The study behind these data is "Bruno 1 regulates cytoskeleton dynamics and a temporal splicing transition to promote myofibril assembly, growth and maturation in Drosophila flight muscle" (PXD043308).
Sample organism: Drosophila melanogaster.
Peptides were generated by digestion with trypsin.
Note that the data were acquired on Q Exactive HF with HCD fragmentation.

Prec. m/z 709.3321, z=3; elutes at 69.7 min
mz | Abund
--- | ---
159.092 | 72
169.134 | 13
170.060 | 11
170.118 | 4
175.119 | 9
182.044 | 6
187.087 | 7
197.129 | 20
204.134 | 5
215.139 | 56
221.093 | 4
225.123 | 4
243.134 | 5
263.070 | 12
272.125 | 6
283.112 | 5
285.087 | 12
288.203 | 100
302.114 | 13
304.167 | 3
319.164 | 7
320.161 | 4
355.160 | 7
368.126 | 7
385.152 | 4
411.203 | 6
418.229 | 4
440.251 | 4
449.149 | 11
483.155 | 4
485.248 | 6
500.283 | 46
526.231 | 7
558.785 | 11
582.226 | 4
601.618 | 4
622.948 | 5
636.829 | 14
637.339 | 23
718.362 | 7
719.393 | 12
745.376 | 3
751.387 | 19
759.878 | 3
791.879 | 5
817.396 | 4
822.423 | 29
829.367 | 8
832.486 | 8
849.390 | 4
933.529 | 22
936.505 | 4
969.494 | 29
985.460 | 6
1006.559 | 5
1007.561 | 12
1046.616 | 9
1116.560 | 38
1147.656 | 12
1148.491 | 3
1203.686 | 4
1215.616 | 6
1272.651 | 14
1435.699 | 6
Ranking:
* EIWDM(ox)YGVFFANHPDLR | firm
Modifications: oxidation on M5 | Theoretical neutral mass: 2124.9727 Da | Error: +0.8 ppm | Explained intensity: 70% | Source protein: NADH dehydrogenase [ubiquinone] iron-sulfur protein 3, mitochondrial (ND-30, Q9VZU4) | Location: 171-187 | Species: Drosophila melanogaster | Measured neutral mass: 2124.974 Da | Order not fixed by the main ion series: E1-I2, G7-V8, P14-D15
Peaks accounted for: 175.119 y1, 288.203 y2, 500.283 y4, 637.339 y5, 751.387 y6, 822.423 y7, 969.494 y8, 485.248 y8(2+), 1116.560 y9, 558.785 y9(2+), 1272.651 y11, 636.829 y11(2+), 718.362 y12(2+), 791.879 y13(2+), 849.390 y14(2+), 243.134 b2, 759.878 y13-CH4SO(2+), 817.396 y14-CH4SO(2+), 225.123 b2-H2O, 411.203 b3-H2O, 526.231 b4-H2O, 215.139 a2, 221.093 internal YG, 263.070 internal DM(ox), 302.114 internal WD, 304.167 internal GVF, 320.161 internal YGV, 368.126 internal M(ox)YG, 449.149 internal WDM(ox), 483.155 internal DM(ox)YG, 159.092 W immonium
Likely interfering peptide: DGVTLTLSTLVDGK [z=2] - 204.134 y2, 272.125 b3, 319.164 y3, 418.229 y4, 719.393 y7, 933.529 y9, 1046.616 y10, 1147.656 y11